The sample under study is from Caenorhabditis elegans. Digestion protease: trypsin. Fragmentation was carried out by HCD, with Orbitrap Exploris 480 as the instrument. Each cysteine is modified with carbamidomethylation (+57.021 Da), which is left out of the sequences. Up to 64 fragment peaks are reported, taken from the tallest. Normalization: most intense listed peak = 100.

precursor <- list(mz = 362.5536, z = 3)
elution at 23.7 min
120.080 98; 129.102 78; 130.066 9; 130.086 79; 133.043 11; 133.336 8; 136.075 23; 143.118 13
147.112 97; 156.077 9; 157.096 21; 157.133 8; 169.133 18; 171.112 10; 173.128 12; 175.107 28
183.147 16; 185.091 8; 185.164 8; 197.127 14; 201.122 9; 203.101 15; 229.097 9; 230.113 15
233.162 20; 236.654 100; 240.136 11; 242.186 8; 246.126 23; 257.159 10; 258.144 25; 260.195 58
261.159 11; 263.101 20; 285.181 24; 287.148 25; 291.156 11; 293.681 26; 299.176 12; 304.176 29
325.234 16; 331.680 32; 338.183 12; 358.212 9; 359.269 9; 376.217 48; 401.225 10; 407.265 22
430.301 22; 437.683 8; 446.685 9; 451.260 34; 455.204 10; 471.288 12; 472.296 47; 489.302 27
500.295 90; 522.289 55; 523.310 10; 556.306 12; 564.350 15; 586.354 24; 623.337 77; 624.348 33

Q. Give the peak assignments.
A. 147.112 -> y1, 376.217 -> y3, 489.302 -> y4, 586.354 -> y5, 293.681 -> y5(2+), 304.176 -> b2, 401.225 -> b3, 500.295 -> b4, 299.176 -> b5(2+), 129.102 -> y1-H2O, 130.086 -> y1-NH3, 257.159 -> y2-H2O, 258.144 -> y2-NH3, 471.288 -> y4-H2O, 287.148 -> b2-NH3, 407.265 -> internal-PVPL, 120.080 -> immonium F

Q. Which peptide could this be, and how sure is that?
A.
* FRPVPLTQK (confidence 0.99)

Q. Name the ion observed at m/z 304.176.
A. m/z 304.176 is labelled b2, which refers to the first 2 residues (FR), charge 1+.

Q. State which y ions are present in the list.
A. y1, y3, y4 and y5.

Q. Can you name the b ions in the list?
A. b2, b3, b4 and b5.

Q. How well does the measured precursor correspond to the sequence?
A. The calculated m/z comes out at 362.5537, for an error of -0.3 ppm.